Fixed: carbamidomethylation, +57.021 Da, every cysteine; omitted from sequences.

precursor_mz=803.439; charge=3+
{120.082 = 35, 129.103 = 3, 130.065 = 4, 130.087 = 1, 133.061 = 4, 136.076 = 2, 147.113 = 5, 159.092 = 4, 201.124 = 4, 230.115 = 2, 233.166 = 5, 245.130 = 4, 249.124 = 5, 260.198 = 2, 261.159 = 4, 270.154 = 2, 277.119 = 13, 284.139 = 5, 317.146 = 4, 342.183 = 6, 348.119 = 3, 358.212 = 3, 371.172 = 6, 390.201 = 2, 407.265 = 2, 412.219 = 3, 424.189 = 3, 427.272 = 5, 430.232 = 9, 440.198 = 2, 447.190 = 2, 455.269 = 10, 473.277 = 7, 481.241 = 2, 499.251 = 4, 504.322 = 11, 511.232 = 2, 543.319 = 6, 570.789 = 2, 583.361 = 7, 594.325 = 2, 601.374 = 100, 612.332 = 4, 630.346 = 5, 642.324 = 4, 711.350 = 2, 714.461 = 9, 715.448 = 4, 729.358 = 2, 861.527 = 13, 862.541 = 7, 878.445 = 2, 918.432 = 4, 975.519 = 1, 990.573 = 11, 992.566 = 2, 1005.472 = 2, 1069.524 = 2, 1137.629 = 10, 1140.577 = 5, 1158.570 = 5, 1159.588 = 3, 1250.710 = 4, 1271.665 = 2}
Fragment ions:
imm. F	120.08
y1-H2O	129.10
y1-NH3	130.09
y1	147.11
imm. W	159.09
b2	201.12
internal-TQ	230.12
internal-LF-CO	233.17
internal-PF	245.13
internal-FE-CO	249.12
y2	260.20
internal-LF	261.16
internal-FE	277.12
internal-PW	284.14
internal-STQ	317.15
internal-PPF	342.18
internal-FLP	358.21
internal-SPW	371.17
internal-LFE	390.20
y3	407.27
b4-H2O	412.22
internal-FEF	424.19
b4	430.23
internal-FLPP	455.27
y4	504.32
b5	543.32
y5	601.37
b6-H2O	612.33
b6	630.35
internal-PWSSAL	642.32
y6	714.46
y7	861.53
y8	990.57
b10-H2O	1069.52
y9	1137.63
b11-H2O	1140.58
b11	1158.57
y10	1250.71
b12	1271.67
Interpretation: ISTQLSPWSSALFEFLPPFIK
Chance of being right: 99%
Elemental formula: C118H174N24O30; Theoretical neutral mass: 2407.2828 Da; Intensity explained: 81%; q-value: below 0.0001; Observed mass: 2407.295 Da; Stretches of unproven order: I1-S2, T3-Q4, P7-A11

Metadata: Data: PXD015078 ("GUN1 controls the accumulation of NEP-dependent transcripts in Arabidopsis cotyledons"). Organism of origin: Arabidopsis thaliana. Experimental condition: strain: Col-0; genotype: wild type; material: seedlings (cotyledons); treatment: lincomycin; time: 6 days after sowing; extract: soluble protein fraction. Enzyme: trypsin. Data acquired on Q Exactive.